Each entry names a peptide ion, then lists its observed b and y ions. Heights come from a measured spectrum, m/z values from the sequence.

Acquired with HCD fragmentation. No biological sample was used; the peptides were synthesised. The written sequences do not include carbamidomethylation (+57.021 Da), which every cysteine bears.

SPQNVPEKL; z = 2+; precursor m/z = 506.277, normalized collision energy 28
132.1019; 5.0 y1
185.0921; 17.0 b2
260.1969; 26.0 y2
313.1506; 5.0 b3
389.2395; 4.0 y3
414.2347; 6.0 y7 2+
427.1936; 21.0 b4
440.7298; 2.0 b8 2+
462.7611; 66.0 y8 2+
486.2922; 100.0 y4
526.2620; 61.0 b5
585.3607; 14.0 y5
623.3148; 2.0 b6
699.4036; 24.0 y6
752.3574; 16.0 b7
827.4622; 25.0 y7
880.4523; 3.0 b8
924.5149; 2.0 y8

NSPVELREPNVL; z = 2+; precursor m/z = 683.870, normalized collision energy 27
132.1019; 4.0 y1
202.0822; 27.0 b2
231.1703; 10.0 y2
299.1350; 7.0 b3
398.2034; 4.0 b4
442.2660; 10.0 y4
511.7669; 5.0 b9 2+
527.2460; 3.0 b5
568.7884; 10.0 b10 2+
571.3086; 2.0 y5
583.3324; 100.0 y10 2+
618.3226; 10.0 b11 2+
626.8484; 5.0 y11 2+
640.3301; 1.0 b6
727.4097; 10.0 y6
796.4312; 4.0 b7
840.4938; 14.0 y7
925.4738; 6.0 b8
969.5364; 24.0 y8
1022.5266; 1.0 b9
1068.6047; 9.0 y9
1136.5695; 7.0 b10
1165.6576; 29.0 y10
1235.6378; 1.0 b11

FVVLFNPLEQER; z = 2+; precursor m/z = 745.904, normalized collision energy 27
175.1190; 6.0 y1
247.1441; 100.0 b2
304.1616; 4.0 y2
346.2125; 81.0 b3
386.2034; 6.0 y6 2+
432.2201; 10.0 y3
443.2249; 5.0 y7 2+
459.2966; 22.0 b4
516.7591; 4.0 y8 2+
561.2627; 8.0 y4
573.3011; 3.0 y9 2+
606.3650; 7.0 b5
622.8353; 9.0 y10 2+
674.3468; 4.0 y5
720.4079; 4.0 b6
771.3995; 96.0 y6
885.4424; 75.0 y7
1032.5109; 82.0 y8
1145.5950; 45.0 y9
1244.6633; 31.0 y10

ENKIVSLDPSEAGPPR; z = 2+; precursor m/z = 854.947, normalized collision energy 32
175.1190; 2.0 y1
244.0928; 4.0 b2
272.1717; 3.0 y2
369.2245; 2.0 y3
372.1878; 11.0 b3
426.2459; 4.0 y4
450.2453; 2.0 b8 2+
485.2718; 26.0 b4
497.2831; 8.0 y5
584.3402; 10.0 b5
671.3723; 2.0 b6
713.3577; 2.0 y7
733.4041; 5.0 y14 2+
784.4564; 1.0 b7
810.4105; 100.0 y8
899.4833; 4.0 b8
925.4374; 19.0 y9
1038.5215; 11.0 y10
1125.5535; 45.0 y11
1224.6219; 52.0 y12
1337.7059; 14.0 y13